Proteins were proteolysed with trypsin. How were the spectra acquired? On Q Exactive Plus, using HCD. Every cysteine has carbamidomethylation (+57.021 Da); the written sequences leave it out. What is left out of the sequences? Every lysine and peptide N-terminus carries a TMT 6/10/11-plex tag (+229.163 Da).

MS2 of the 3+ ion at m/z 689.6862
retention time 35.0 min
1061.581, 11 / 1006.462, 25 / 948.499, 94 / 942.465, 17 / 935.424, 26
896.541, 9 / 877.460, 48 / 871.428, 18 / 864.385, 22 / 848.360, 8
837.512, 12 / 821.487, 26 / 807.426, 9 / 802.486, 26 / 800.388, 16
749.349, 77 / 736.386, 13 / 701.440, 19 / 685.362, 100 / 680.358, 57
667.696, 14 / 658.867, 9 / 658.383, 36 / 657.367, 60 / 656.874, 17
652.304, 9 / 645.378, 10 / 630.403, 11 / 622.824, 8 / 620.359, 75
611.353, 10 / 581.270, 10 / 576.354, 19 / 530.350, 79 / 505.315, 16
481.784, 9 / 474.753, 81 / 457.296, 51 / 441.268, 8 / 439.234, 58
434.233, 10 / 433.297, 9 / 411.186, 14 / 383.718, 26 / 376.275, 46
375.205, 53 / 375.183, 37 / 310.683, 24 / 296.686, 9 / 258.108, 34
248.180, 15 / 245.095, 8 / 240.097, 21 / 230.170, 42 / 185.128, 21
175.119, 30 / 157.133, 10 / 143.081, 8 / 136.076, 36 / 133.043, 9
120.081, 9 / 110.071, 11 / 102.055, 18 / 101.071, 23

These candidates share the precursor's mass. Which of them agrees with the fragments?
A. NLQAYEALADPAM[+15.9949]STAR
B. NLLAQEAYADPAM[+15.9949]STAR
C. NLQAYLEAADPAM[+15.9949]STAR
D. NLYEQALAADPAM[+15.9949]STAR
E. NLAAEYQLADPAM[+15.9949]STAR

NLYEQALAADPAM[+15.9949]STAR, option D. b and y ion matches: 10 for A, 9 for B, 11 for C, 13 for D and 9 for E.

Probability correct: 99%
Assignments: y1 at 175.119 | y4 at 434.233 | y5 at 581.270 | y6 at 652.304 | y7(2+) at 375.183 | y8 at 864.385 | y9 at 935.424 | y10 at 1006.462 | b2 at 457.296 | b3 at 620.359 | b5 at 877.460 | b6 at 948.499 | b7 at 1061.581 | y7-CH4SO at 685.362 | y8-CH4SO at 800.388 | y9-CH4SO at 871.428 | y10-CH4SO at 942.465 | int AAD at 258.108 | immonium Q at 101.071 | immonium E at 102.055 | immonium Y at 136.076 | tag ion at 230.170